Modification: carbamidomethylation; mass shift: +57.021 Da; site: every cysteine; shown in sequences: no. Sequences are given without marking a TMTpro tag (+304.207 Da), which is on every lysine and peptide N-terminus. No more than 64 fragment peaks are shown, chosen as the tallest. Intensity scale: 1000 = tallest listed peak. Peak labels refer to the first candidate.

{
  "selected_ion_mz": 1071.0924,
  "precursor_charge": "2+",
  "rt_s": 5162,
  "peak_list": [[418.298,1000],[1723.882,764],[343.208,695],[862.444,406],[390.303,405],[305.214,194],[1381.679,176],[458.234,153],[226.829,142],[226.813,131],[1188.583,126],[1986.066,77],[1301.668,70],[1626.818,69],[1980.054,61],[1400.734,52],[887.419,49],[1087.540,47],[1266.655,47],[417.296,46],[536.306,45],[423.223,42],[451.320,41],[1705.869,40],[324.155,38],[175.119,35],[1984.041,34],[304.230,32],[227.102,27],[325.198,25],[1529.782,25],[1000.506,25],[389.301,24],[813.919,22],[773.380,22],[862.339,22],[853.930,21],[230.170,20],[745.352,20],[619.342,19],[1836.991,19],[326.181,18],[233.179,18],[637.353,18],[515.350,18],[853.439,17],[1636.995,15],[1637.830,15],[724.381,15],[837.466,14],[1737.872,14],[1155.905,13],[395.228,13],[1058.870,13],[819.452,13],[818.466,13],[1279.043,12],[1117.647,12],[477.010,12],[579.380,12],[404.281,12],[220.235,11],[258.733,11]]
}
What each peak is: 175.119 [y1 +R], 343.208 [y3 +PA], 458.234 [y4 +D], 773.380 [y7 +SID], 887.419 [y8 +N], 1000.506 [y9 +L], 1087.540 [y10 +S], 1188.583 [y11 +T], 1301.668 [y12 +L], 1400.734 [y13 +V], 1529.782 [y14 +E], 1626.818 [y15 +P], 813.919 [y15++], 1723.882 [y16 +P], 862.444 [y16++], 418.298 [b1 +I], 515.350 [b2 +P], 325.198 [y3-H2O], 326.181 [y3-NH3], 1705.869 [y16-H2O], 853.439 [y16-H2O++], 853.930 [y16-NH3++], 390.303 [a1], 227.102 [int(PE)], 324.155 [int(PPE)], 423.223 [int(PPEV)], 536.306 [int(PPEVL)], 637.353 [int(PPEVLT)], 305.214 [tag ion]
Proposed sequence: IPPEVLTSLNSIDDPAR
P(correct): 99%
Modified residues: only the fixed ones | Molecular formula: C88[13C]7H158N22[15N]2O31 | Calculated monoisotopic mass: 2140.1700 Da | Precursor mass error: +0.1 ppm | Share of listed intensity explained: 80% | Neutral mass: 2140.170 Da

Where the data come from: Protein digestion was performed with trypsin. Which instrument? Orbitrap Fusion Lumos.